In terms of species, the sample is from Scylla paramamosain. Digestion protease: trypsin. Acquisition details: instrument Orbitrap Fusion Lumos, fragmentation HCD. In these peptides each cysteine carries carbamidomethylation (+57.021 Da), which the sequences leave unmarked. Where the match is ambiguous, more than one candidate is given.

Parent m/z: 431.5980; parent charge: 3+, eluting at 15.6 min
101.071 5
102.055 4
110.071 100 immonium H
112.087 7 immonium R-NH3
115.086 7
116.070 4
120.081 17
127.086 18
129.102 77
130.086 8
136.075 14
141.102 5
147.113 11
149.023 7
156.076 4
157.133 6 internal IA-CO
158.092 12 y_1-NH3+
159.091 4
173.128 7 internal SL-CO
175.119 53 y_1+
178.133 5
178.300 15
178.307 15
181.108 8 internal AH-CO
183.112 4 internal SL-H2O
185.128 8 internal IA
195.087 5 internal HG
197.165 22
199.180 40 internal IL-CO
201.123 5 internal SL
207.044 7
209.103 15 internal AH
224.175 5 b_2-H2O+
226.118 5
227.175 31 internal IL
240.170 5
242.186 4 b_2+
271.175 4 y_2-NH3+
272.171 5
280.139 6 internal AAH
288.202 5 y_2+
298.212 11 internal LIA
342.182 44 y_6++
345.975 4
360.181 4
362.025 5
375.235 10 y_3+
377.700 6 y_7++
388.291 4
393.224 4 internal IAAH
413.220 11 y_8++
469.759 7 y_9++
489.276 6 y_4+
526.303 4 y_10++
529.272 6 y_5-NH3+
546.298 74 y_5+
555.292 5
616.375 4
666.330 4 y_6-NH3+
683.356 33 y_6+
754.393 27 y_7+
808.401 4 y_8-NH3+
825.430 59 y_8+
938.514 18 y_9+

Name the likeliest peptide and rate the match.
* KILIAAHGNSLR (99%)